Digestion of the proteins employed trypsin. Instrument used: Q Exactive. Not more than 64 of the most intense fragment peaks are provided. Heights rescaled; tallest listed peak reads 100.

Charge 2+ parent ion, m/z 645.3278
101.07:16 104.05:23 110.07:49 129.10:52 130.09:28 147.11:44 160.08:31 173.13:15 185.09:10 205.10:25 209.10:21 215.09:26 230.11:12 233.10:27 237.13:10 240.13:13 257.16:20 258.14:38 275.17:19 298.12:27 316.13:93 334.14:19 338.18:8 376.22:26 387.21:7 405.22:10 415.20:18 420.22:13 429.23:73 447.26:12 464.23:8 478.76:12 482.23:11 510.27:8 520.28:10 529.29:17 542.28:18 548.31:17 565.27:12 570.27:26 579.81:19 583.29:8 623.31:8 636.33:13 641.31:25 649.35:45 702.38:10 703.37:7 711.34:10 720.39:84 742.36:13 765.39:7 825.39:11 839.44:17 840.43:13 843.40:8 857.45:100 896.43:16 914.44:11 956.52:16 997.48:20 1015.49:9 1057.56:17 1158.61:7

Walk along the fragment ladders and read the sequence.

From precursor m/z 645.3278 and charge 2+, the neutral mass comes to 1288.641 Da.

Stepping through the y ions from the C-terminus, beginning from water plus a proton (19.018):
y1 147.11: +128.09 = K
y2 275.17: +128.06 = Q
y3 376.22: +101.05 = T
y4 447.26: +71.04 = A
y5 548.31: +101.05 = T
y6 649.35: +101.04 = T
y7 720.39: +71.04 = A
y8 857.45: +137.06 = H
y9 956.52: +99.07 = V
y10 1057.56: +101.04 = T
y11 1158.61: +101.05 = T
Whole peptide (MH+) minus the last y ion: 131.04 = M

We read the b series from the N-terminus, starting from a proton (1.007):
b2 233.10: +232.09 = a gap that fits M + T (order open)
b3 334.14: +101.04 = T
b5 570.27: +236.13 = a gap that fits H + V (order open)
b6 641.31: +71.04 = A
b7 742.36: +101.05 = T
b8 843.40: +101.04 = T
b9 914.44: +71.04 = A
b10 1015.49: +101.05 = T
Remainder from the last b ion to MH+ minus water: 256.15 = a gap that fits K + Q (order open)

Match = MTTVHATTATQK, mass (calc.) = 1288.645 Da.

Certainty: secure
Interpreted peaks:
mz,ion
147.11,y1
275.17,y2
376.22,y3
447.26,y4
548.31,y5
649.35,y6
720.39,y7
857.45,y8
429.23,y8(2+)
956.52,y9
478.76,y9(2+)
1057.56,y10
529.29,y10(2+)
1158.61,y11
579.81,y11(2+)
233.10,b2
334.14,b3
570.27,b5
641.31,b6
742.36,b7
843.40,b8
914.44,b9
1015.49,b10
129.10,y1-H2O
130.09,y1-NH3
257.16,y2-H2O
258.14,y2-NH3
702.38,y7-H2O
703.37,y7-NH3
839.44,y8-H2O
840.43,y8-NH3
420.22,y8-H2O(2+)
520.28,y10-H2O(2+)
215.09,b2-H2O
316.13,b3-H2O
415.20,b4-H2O
825.39,b8-H2O
896.43,b9-H2O
997.48,b10-H2O
205.10,a2
542.28,a5
636.33,prec-H2O(2+)
209.10,HA internal
230.11,TQ internal
237.13,VH internal
338.18,TVH internal
101.07,immonium Q
104.05,immonium M
110.07,immonium H